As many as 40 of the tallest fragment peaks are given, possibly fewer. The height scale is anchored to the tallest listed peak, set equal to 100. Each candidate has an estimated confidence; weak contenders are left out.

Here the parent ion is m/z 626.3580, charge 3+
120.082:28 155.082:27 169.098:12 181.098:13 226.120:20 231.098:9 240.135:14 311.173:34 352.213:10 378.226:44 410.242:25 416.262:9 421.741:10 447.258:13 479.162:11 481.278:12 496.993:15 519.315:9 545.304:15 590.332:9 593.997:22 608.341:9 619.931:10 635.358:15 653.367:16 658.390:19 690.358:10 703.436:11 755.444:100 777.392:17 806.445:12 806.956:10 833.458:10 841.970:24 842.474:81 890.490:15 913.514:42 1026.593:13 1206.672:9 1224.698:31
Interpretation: ATAPAAAVPTLASPLEQLR, highly likely, 90%
Modified residues: none
Molecular formula: C83H141N23O26
Calculated mass: 1876.0418 Da
Mass error: +5.5 ppm
Explained intensity: 66%
Bond coverage: 8 of 18
From protein: Cyclin-D1-binding protein 1 (CCNDBP1, O95273)
Position in protein: 4-22
Taxon: Homo sapiens
Peaks accounted for:
120.082 28 ?
155.082 27 b2-H2O
169.098 12 int. AP
181.098 13 ?
226.120 20 b3-H2O
231.098 9 ?
240.135 14 int. APA
311.173 34 int. APAA
352.213 10 ?
378.226 44 y6++
410.242 25 int. PAAAV
416.262 9 y3
421.741 10 y7++
447.258 13 ?
479.162 11 ?
481.278 12 ?
496.993 15 ?
519.315 9 ?
545.304 15 y4
590.332 9 ?
593.997 22 ?
608.341 9 ?
619.931 10 ?
635.358 15 b8-H2O
653.367 16 b8
658.390 19 y5
690.358 10 ?
703.436 11 ?
755.444 100 y6
777.392 17 ?
806.445 12 ?
806.956 10 ?
833.458 10 b10-H2O
841.970 24 ?
842.474 81 y7
890.490 15 ?
913.514 42 y8
1026.593 13 y9
1206.672 9 ?
1224.698 31 y11

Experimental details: The sample under study is from Homo sapiens. Which fragmentation method? HCD.